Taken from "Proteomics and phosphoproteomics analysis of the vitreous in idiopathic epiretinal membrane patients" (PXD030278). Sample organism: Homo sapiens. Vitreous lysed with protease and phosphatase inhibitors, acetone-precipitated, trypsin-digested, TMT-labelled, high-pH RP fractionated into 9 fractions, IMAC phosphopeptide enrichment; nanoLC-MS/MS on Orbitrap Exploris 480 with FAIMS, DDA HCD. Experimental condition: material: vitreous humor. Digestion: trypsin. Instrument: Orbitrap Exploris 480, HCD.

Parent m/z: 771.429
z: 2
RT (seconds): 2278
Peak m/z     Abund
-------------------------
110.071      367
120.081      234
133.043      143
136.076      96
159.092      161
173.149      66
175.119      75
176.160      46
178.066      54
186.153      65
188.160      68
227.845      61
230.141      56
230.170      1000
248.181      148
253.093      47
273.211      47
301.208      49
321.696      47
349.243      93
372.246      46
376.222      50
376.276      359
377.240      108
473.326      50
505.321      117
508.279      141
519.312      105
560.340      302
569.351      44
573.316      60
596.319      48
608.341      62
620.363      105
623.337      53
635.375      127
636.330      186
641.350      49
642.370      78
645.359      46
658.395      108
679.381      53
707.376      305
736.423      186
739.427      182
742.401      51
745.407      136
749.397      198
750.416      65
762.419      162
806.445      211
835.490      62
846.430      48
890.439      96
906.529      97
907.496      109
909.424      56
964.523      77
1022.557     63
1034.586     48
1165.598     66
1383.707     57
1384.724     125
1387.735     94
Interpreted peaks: cleaved tag = 230.170; y1 = 376.276; b4 = 707.376; y2-H2O = 560.340; immonium F = 120.081; b5 = 806.445; y4 = 736.423; precursor-H2O 2+ = 762.419; immonium W = 159.092; b2 = 508.279; y3 = 635.375; b6 = 907.496; b1 = 377.240; y6 = 906.529; a1 = 349.243; b7 = 964.523; y5 = 835.490; a3 = 608.341; a4 = 679.381; y7 = 1034.586
Best hit: (+229.16)-FMQAVTGW(+15.99)K(+229.16) [fairly confident]
Molecular formula: C66[13C]8H114N14[15N]2O17S
Bond coverage: 8 of 8
Source protein: Angiotensinogen (AGT, P01019)
Location: 245-253
Residues the ladder does not order: none